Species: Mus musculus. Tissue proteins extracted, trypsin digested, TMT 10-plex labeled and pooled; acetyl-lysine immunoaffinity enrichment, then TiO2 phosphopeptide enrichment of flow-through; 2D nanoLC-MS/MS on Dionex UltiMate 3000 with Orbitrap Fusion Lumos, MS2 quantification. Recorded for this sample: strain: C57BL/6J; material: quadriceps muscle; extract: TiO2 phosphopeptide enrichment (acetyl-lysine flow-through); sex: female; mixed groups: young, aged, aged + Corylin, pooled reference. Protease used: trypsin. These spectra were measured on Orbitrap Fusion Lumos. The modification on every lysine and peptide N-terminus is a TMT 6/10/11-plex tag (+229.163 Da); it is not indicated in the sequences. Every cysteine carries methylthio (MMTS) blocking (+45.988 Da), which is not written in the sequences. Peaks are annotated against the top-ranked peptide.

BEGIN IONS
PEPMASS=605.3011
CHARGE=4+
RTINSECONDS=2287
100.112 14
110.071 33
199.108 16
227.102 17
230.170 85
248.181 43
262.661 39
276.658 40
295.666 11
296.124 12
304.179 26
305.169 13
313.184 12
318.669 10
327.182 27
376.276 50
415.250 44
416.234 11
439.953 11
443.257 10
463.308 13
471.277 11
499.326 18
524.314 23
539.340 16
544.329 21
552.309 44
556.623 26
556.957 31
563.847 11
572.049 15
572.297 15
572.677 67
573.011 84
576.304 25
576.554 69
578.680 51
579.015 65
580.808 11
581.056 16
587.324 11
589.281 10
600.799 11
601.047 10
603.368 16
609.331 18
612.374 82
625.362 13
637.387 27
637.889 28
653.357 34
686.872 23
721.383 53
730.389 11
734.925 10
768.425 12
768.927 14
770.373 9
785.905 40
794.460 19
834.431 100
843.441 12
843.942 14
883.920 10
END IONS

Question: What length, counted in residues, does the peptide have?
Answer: 14 residues long.

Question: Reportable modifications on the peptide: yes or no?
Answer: Yes (phosphorylation on S7).

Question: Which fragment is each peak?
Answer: 110.071: immonium H; 199.108: int. TP; 227.102: int. PE; 230.170: tag ion; 276.658: b3^2+; 318.669: b4-NH3^2+; 327.182: b4^2+; 376.276: y1; 415.250: b2; 499.326: y4^2+; 524.314: a3; 539.340: y2; 552.309: b3; 563.847: y5^2+; 580.808: p-H3PO4^4+; 581.056: p-H3PO4^4+ 13C; 589.281: y10^3+; 600.799: p-H2O^4+; 601.047: p-NH3^4+; 603.368: y6-H2O^2+; 612.374: y6^2+; 625.362: a4; 653.357: b4; 686.872: y7^2+; 721.383: y8-H3PO4^2+; 770.373: y8^2+; 785.905: y9-H3PO4^2+; 834.431: y10-H3PO4^2+

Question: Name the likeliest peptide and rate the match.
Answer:
  ANHTPES(ph)CPETKYK (0.99)

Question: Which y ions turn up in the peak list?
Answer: y1, y2, y4, y5, y6, y7, y8 and y10.

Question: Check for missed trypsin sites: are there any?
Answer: 1, namely after K12.

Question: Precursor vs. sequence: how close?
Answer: We calculate m/z 605.3005, so the error is +1.0 ppm.

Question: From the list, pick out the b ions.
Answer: b2, b3 and b4.